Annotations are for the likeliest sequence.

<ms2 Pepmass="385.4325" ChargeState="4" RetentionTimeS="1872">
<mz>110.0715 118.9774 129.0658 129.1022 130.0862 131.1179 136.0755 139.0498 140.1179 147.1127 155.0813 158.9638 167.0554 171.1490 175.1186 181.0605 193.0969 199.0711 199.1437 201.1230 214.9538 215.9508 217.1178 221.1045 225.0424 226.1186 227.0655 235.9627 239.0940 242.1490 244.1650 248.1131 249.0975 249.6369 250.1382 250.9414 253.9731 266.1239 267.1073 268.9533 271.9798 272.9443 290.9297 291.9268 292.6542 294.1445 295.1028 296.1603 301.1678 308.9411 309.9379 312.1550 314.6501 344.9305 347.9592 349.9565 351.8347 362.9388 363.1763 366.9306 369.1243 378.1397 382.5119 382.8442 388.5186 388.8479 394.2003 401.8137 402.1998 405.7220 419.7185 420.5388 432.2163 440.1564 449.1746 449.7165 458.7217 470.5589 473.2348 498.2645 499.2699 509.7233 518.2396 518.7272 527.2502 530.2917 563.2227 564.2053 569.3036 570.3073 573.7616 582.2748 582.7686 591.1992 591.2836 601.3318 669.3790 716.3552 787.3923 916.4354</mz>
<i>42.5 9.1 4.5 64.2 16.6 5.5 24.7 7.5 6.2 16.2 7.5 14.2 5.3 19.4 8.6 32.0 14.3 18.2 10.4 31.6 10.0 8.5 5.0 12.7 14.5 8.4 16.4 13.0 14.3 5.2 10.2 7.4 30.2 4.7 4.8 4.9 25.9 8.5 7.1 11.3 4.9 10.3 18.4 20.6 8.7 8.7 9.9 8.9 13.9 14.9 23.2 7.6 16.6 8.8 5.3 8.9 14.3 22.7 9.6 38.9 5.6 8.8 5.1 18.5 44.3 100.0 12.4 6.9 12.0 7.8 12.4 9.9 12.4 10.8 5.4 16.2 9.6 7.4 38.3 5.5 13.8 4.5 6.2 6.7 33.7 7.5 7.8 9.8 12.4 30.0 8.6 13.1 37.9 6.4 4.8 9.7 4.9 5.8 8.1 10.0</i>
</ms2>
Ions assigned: 129.1022 (y_1-H2O) | 110.0715 (Imm-H) | 473.2348 (y_5) | 582.7686 (y_11-NH3++) | 527.2502 (y_10++) | 130.0862 (y_1-NH3) | 227.0655 (b_2-H2O) | 147.1127 (y_1) | 449.7165 (y_9-H2O++) | 351.8347 (y_10+++) | 301.1678 (y_6++) | 582.2748 (y_11-H2O++) | 394.2003 (y_8++) | 432.2163 (y_12+++) | 402.1998 (y_4) | 916.4354 (y_9) | 601.3318 (y_6) | 458.7217 (y_9++) | 292.6542 (y_6-NH3++) | 787.3923 (y_8) | 470.5589 (y_13+++) | 716.3552 (y_7) | 591.2836 (y_11++)
Best hit: EDIQHEADKAN(-17.03)GTK 70%
Measured neutral mass: 1537.701 Da

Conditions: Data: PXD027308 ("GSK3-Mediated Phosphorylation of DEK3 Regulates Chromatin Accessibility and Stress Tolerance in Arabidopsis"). Organism of origin: Arabidopsis thaliana. Sample details: material: seedling nuclei; time: 10 days old; genotype: DEK3-GFP wild type; treatment: GFP immunoprecipitation; extract: anti-GFP pull-down of cross-linked nuclear extract. Proteolytic enzyme: trypsin. Acquisition details: instrument Q Exactive, fragmentation HCD.